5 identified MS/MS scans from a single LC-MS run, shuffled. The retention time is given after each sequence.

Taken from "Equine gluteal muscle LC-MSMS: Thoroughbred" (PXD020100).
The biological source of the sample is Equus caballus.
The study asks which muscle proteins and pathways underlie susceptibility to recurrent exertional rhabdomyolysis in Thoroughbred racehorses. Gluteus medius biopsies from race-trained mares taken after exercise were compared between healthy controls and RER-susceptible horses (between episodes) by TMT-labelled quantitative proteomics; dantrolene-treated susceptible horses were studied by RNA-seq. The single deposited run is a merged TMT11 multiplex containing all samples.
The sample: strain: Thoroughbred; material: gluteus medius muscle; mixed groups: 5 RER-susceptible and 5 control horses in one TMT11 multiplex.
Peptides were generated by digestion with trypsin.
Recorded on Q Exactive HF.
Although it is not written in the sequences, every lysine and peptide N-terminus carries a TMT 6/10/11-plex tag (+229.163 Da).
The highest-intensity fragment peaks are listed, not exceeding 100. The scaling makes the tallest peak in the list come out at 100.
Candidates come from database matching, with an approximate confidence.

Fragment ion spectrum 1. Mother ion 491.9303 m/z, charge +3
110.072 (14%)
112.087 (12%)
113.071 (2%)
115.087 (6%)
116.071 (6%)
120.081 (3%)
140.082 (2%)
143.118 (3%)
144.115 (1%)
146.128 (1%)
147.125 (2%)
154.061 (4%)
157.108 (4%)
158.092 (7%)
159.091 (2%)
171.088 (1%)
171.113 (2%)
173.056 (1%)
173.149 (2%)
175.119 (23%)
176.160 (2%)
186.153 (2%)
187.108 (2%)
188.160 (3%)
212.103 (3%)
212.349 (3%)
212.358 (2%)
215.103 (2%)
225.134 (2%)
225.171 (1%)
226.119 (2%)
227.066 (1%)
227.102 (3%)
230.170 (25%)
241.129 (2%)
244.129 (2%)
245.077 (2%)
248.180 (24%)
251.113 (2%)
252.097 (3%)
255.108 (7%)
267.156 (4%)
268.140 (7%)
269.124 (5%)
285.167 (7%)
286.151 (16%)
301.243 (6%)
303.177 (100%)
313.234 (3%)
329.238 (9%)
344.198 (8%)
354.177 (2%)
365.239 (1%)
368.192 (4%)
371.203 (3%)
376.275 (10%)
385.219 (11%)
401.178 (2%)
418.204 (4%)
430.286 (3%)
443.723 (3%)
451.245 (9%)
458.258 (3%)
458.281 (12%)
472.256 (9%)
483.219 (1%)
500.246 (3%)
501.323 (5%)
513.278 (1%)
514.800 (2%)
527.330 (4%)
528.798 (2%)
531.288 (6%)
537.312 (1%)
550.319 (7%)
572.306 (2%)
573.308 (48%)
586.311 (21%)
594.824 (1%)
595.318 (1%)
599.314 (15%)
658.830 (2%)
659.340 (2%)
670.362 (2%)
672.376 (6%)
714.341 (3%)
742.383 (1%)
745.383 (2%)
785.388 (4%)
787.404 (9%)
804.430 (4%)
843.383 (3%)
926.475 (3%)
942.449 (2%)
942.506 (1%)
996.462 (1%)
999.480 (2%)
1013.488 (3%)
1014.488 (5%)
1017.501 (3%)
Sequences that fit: {"VEDVDRLDQR": "99%"}
Peaks accounted for: 112.087 = imm. R-NH3; 157.108 = y1-H2O; 158.092 = y1-NH3; 175.119 = y1; 187.108 = int DV-CO; 215.103 = int DV; 227.066 = int ED-H2O; 230.170 = tag ion; 245.077 = int ED; 285.167 = y2-H2O; 286.151 = y2-NH3; 301.243 = a1; 303.177 = y2; 329.238 = b1; 344.198 = y5++; 371.203 = int VDR; 385.219 = int DRL; 401.178 = y3-NH3; 418.204 = y3; 430.286 = a2; 451.245 = y7++; 458.281 = b2; 472.256 = b6++; 500.246 = y8-NH3++; 513.278 = y4-H2O; 528.798 = b7++; 531.288 = y4; 573.308 = b3; 586.311 = b8++; 670.362 = y5-NH3; 672.376 = b4; 785.388 = y6-NH3; 787.404 = b5; 926.475 = b6-NH3; 999.480 = y8-NH3
Recorded at 47.7 min

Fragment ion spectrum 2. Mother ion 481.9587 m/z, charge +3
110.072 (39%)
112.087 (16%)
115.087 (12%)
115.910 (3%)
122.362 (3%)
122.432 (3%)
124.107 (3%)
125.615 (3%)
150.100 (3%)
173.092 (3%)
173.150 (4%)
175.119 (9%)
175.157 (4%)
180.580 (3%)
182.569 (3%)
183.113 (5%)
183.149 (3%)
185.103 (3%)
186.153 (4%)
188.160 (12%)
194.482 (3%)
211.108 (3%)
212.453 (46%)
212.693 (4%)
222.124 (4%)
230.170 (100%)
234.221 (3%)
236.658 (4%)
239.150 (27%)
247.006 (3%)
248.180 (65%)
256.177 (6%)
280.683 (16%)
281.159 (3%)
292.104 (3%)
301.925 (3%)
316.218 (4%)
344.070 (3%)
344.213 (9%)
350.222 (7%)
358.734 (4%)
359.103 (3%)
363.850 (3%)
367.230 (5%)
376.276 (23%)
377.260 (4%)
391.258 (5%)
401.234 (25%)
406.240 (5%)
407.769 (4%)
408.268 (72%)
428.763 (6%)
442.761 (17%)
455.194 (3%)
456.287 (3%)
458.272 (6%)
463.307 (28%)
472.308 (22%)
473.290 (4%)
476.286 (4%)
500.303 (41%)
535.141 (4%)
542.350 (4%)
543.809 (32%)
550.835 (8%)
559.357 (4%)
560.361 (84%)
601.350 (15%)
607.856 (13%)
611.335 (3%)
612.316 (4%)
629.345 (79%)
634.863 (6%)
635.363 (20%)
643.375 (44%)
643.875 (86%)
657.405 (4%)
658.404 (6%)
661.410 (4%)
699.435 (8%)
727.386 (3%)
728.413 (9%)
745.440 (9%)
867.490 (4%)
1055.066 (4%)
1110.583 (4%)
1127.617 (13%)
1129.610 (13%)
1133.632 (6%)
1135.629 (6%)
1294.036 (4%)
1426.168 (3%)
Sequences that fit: {"NGVEVRPSK": "99%"}
Peaks accounted for: 112.087 = imm. R-NH3; 230.170 = tag ion; 280.683 = y3++; 316.218 = a1; 344.213 = b1; 350.222 = y4-NH3++; 358.734 = y4++; 376.276 = y1; 401.234 = b2; 408.268 = y5++; 442.761 = b6++; 463.307 = y2; 472.308 = a3; 476.286 = precursor-NH3+++; 500.303 = b3; 542.350 = y3-H2O; 550.835 = y8++; 560.361 = y3; 601.350 = a4; 611.335 = b4-H2O; 612.316 = b4-NH3; 629.345 = b4; 699.435 = y4-NH3; 728.413 = b5; 867.490 = b6-NH3
Recorded at 35.1 min

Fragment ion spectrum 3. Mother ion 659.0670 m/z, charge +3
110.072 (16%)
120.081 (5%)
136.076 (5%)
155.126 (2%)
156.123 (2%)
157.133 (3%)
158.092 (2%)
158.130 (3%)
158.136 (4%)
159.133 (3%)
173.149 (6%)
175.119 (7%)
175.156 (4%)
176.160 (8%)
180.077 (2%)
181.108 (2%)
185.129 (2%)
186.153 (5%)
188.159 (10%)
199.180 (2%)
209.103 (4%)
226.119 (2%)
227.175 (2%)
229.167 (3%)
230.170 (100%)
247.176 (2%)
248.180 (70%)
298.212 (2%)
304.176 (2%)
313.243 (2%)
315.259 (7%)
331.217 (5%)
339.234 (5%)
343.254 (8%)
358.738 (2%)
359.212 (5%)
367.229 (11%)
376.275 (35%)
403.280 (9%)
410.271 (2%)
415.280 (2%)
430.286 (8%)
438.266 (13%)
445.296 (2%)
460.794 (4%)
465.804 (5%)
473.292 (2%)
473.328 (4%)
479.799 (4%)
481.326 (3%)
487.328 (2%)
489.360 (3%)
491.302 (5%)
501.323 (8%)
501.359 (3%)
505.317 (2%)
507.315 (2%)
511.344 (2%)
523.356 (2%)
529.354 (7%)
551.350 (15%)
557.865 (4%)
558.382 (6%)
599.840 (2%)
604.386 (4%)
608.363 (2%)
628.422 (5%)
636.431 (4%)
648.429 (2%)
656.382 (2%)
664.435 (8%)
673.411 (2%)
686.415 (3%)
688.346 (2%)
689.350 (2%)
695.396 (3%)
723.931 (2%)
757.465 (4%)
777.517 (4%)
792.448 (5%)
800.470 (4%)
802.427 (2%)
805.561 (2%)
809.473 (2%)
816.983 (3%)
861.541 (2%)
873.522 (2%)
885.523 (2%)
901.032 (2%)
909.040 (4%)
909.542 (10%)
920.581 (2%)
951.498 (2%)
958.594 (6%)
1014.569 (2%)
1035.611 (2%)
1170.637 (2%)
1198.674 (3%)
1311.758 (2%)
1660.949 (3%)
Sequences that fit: {"LSVVEQEKIDK": "99%"}
Peaks accounted for: 230.170 = tag ion; 315.259 = a1; 343.254 = b1; 376.275 = y1; 430.286 = b2; 473.292 = y2-H2O; 481.326 = y4++; 491.302 = y2; 501.359 = a3; 511.344 = b3-H2O; 529.354 = b3; 604.386 = y3; 628.422 = b4; 686.415 = b8++; 723.931 = y8++; 757.465 = b5; 800.470 = b10++; 816.983 = y10++; 885.523 = b6; 1014.569 = b7
Recorded at 66.6 min

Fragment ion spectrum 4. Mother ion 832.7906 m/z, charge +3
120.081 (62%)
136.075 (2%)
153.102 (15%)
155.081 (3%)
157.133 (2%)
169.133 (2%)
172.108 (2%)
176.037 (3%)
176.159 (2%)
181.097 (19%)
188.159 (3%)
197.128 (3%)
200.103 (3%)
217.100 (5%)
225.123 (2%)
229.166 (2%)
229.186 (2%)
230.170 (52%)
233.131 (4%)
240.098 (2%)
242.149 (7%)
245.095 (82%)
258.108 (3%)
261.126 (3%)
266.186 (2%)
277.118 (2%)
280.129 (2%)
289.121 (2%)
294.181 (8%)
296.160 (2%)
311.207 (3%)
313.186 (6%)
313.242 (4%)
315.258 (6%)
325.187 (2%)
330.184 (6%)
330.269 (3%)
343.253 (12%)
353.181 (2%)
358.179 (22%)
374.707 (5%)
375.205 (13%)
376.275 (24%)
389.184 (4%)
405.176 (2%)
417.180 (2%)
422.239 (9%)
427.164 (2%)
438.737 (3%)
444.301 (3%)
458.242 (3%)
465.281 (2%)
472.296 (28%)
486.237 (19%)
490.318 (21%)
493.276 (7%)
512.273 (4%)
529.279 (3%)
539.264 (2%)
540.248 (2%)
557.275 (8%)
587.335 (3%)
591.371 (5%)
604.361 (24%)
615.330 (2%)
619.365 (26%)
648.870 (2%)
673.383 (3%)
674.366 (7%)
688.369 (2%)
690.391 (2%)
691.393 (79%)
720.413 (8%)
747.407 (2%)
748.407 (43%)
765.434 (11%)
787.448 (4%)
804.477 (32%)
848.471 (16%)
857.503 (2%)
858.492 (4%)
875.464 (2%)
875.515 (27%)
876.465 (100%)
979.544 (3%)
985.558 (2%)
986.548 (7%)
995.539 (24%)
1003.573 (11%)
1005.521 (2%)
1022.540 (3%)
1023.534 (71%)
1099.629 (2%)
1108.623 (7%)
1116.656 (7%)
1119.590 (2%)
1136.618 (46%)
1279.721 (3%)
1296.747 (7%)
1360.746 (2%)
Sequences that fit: {"IEFEQFLPM[+15.9949]LQAISNNK": "98%"}
Peaks accounted for: 120.081 = imm. F; 172.108 = int QA-CO; 200.103 = int QA; 217.100 = int PM[+15.9949]-CO; 230.170 = tag ion; 233.131 = int M[+15.9949]L-CO; 240.098 = int EQ-H2O; 242.149 = int LQ; 245.095 = int PM[+15.9949]; 258.108 = int EQ; 261.126 = int M[+15.9949]L; 277.118 = int EF; 313.186 = int LQA; 315.258 = a1; 343.253 = b1; 358.179 = int LPM[+15.9949]; 376.275 = y1; 389.184 = int M[+15.9949]LQ; 405.176 = int FEQ; 444.301 = a2; 472.296 = b2; 486.237 = int PM[+15.9949]LQ; 490.318 = y2; 557.275 = int PM[+15.9949]LQA; 587.335 = y3-NH3; 591.371 = a3; 604.361 = y3; 619.365 = b3; 673.383 = y4-H2O; 674.366 = y4-NH3; 691.393 = y4; 720.413 = a4; 748.407 = b4; 787.448 = y5-NH3; 804.477 = y5; 848.471 = a5; 857.503 = y6-H2O; 858.492 = y6-NH3; 875.515 = y6; 876.465 = b5; 985.558 = y7-H2O; 986.548 = y7-NH3; 995.539 = a6; 1003.573 = y7; 1005.521 = b6-H2O; 1023.534 = b6; 1099.629 = y8-NH3; 1108.623 = a7; 1116.656 = y8; 1119.590 = b7-NH3; 1136.618 = b7; 1296.747 = y10-CH4SO; 1360.746 = y10
Recorded at 119.1 min

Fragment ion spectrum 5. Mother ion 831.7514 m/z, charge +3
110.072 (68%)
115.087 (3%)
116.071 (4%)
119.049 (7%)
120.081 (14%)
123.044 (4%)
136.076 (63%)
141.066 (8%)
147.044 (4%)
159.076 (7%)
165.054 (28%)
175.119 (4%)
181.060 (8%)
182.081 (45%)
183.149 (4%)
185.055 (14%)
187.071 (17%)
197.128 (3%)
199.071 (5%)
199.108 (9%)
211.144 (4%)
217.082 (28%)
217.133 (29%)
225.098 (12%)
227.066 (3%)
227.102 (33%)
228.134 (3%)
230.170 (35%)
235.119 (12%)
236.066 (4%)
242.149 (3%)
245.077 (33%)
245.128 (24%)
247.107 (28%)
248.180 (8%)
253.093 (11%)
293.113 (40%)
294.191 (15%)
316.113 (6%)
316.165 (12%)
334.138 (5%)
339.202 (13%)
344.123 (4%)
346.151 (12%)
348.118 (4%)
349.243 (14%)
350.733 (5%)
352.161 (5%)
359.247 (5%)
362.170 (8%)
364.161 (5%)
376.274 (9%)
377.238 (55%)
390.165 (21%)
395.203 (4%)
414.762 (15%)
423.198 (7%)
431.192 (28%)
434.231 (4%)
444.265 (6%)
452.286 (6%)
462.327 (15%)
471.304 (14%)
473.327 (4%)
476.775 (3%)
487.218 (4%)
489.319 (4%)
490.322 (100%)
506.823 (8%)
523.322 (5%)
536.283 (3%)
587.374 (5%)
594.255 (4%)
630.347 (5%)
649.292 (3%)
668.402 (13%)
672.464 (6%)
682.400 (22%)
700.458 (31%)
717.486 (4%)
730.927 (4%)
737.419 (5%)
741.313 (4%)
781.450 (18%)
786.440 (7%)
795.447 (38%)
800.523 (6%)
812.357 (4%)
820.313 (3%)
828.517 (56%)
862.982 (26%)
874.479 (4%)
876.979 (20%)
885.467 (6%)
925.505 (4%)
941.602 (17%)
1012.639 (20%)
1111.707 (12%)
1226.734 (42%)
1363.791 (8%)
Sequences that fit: {"FLPLQIAVDHPEYPFADEY": "99%"}
Peaks accounted for: 110.072 = imm. H; 120.081 = imm. F; 136.076 = imm. Y; 159.076 = int AD-CO; 182.081 = y1; 183.149 = int LP-CO; 187.071 = int AD; 199.108 = int PE-CO; 211.144 = int LP; 217.082 = int DE-CO; 217.133 = int PF-CO; 225.098 = int DH-CO; 227.066 = int DE-H2O; 227.102 = int PE; 230.170 = tag ion; 235.119 = int HP; 242.149 = int LQ; 245.077 = int DE; 245.128 = int PF; 253.093 = int DH; 293.113 = y2-H2O; 316.113 = int ADE; 316.165 = int PFA; 334.138 = int FAD; 339.202 = int PLQ; 346.151 = int HPE-H2O; 349.243 = a1; 352.161 = int VDH; 364.161 = int HPE; 377.238 = b1; 390.165 = int PEY; 423.198 = int AVDH; 431.192 = int PFAD; 452.286 = int LPLQ; 462.327 = a2; 487.218 = int PEYP; 490.322 = b2; 523.322 = int PLQIA; 587.374 = b3; 672.464 = a4; 682.400 = b10++; 700.458 = b4; 730.927 = b11++; 741.313 = y6; 786.440 = b12-H2O++; 795.447 = b12++; 800.523 = a5; 828.517 = b5; 876.979 = b13++; 925.505 = b14++; 941.602 = b6; 1012.639 = b7; 1111.707 = b8; 1226.734 = b9; 1363.791 = b10
Recorded at 124.8 min